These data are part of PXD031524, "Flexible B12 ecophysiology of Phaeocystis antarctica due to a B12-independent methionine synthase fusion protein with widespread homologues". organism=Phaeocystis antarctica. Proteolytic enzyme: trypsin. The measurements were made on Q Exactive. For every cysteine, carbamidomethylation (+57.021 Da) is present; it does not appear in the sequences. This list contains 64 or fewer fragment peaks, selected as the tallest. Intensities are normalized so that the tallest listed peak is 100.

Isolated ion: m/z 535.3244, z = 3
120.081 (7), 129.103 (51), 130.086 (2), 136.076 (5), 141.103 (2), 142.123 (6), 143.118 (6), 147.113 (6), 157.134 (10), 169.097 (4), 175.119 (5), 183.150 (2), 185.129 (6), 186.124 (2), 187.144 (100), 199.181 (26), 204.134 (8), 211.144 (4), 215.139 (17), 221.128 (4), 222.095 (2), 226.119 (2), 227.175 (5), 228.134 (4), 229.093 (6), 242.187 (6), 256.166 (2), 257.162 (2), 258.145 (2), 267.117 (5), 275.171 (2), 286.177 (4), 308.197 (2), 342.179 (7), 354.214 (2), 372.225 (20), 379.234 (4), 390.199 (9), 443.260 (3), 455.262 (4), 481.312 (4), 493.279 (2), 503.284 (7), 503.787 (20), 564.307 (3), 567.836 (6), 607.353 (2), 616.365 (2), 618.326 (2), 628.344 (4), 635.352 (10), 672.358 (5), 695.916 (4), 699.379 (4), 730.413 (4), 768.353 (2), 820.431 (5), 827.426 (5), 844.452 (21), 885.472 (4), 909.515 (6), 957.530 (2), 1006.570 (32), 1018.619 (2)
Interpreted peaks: y1 at 147.113 | y2 at 204.134 | y3 at 275.171 | y4 at 372.225 | y5 at 443.260 | y7 at 628.344 | y8 at 699.379 | y10 at 909.515 | y10++ at 455.262 | y11 at 1006.570 | y11++ at 503.787 | y12++ at 567.836 | b2 at 215.139 | b3 at 286.177 | y1-H2O at 129.103 | y1-NH3 at 130.086 | y2-H2O at 186.124 | y3-H2O at 257.162 | y3-NH3 at 258.145 | y4-H2O at 354.214 | a2 at 187.144 | internal-AP-CO at 141.103 | internal-IA-CO at 157.134 | internal-AP at 169.097 | internal-PL-CO at 183.150 | internal-IA at 185.129 | internal-PL at 211.144 | internal-PAG at 226.119 | internal-IK at 242.187 | internal-IAA at 256.166 | internal-PPL at 308.197 | internal-PPLA at 379.234 | internal-PPLAN at 493.279
Peptide call: TIAAIKPPLANAAPAGK [99%]
PTMs: none
Chemical formula: C73H126N20O20
Neutral mass: 1602.951 Da